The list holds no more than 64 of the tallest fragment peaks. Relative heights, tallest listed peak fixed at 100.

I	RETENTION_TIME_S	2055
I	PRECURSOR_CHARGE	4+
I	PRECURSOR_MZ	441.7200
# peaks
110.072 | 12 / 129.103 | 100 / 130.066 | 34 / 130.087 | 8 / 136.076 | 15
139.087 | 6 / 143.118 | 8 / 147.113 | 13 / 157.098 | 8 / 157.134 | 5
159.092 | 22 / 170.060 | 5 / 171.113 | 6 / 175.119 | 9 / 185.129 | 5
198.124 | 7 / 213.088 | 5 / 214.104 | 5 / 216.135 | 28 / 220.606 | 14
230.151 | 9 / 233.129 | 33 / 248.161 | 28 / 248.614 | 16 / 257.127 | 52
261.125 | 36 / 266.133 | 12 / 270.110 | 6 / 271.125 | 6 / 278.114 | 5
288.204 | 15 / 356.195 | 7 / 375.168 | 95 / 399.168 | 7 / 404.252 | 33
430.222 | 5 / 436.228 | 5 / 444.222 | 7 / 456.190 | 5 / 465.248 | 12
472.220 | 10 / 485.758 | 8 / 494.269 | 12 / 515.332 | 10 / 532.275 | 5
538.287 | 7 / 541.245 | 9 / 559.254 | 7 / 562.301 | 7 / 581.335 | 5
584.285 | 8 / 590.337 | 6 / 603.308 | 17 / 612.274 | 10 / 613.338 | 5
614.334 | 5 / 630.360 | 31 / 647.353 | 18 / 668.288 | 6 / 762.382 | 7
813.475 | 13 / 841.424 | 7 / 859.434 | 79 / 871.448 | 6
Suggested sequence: PYNPSMSKPDGWGVTK
Certainty: 99%
Mods: none | Molecular formula: C79H118N20O24S | Calculated monoisotopic mass: 1762.8349 Da | Precursor mass error: +9.1 ppm | Matched intensity: 64% | Bonds covered: 12 of 15 | Protein's organism: Homo sapiens
Peaks accounted for: 129.103 (y1-H2O), 130.087 (y1-NH3), 136.076 (imm(Y)), 147.113 (y1), 157.098 (int GV), 159.092 (imm(W)), 198.124 (int SK-H2O), 213.088 (int PD), 216.135 (int SK), 230.151 (y2-H2O), 233.129 (a2), 248.161 (y2), 261.125 (b2), 270.110 (int PDG), 278.114 (int YN), 375.168 (b3), 404.252 (y4), 430.222 (y8^2), 456.190 (int PDGW), 472.220 (b4), 485.758 (y9-NH3^2), 494.269 (y9^2), 541.245 (b5-H2O), 559.254 (b5), 590.337 (y5), 603.308 (y11^2), 647.353 (y6), 762.382 (y7), 841.424 (y8-H2O), 859.434 (y8)

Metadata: The sample was obtained from Homo sapiens. The digest was prepared with trypsin. Fragmentation = HCD.